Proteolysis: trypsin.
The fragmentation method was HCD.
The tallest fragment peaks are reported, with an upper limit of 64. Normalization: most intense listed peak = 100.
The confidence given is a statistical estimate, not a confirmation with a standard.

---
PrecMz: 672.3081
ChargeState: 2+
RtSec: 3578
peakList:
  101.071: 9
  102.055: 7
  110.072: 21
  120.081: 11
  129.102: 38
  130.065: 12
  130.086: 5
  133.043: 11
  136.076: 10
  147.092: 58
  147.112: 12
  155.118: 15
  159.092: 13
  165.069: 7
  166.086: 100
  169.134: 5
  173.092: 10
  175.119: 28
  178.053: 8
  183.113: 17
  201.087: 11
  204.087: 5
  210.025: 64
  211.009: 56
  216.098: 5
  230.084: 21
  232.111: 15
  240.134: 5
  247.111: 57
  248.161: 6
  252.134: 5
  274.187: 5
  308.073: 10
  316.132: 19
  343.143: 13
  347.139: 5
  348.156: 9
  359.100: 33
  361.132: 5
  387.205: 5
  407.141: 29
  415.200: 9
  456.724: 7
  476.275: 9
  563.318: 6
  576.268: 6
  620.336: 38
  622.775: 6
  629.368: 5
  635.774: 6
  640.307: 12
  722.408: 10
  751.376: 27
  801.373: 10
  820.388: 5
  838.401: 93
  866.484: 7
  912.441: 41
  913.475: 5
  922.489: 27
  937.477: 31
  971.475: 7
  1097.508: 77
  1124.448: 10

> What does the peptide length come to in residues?
Residue count: 12.

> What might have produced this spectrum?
{"VM(+15.99)C(+57.02)VSMGSTTVR": "confident"}

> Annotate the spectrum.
{"838.40": "y8+", "1097.51": "y10+", "247.11": "b2+", "620.34": "y6+", "937.48": "y9+", "407.14": "b3+", "175.12": "y1+", "751.38": "y7+", "183.11": "b2-CH4SO+", "343.14": "b3-CH4SO+", "640.31": "parent-CH4SO++", "133.04": "Imm-C(cam)", "563.32": "y5+", "622.78": "y11++", "347.14": "internal C(+57.02)VS", "274.19": "y2+"}

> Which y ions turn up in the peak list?
y1, y2, y5, y6, y7, y8, y9, y10 and y11.

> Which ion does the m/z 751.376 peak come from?
The annotation at m/z 751.376 is y7+, which stands for the last 7 residues (MGSTTVR), charge 1+.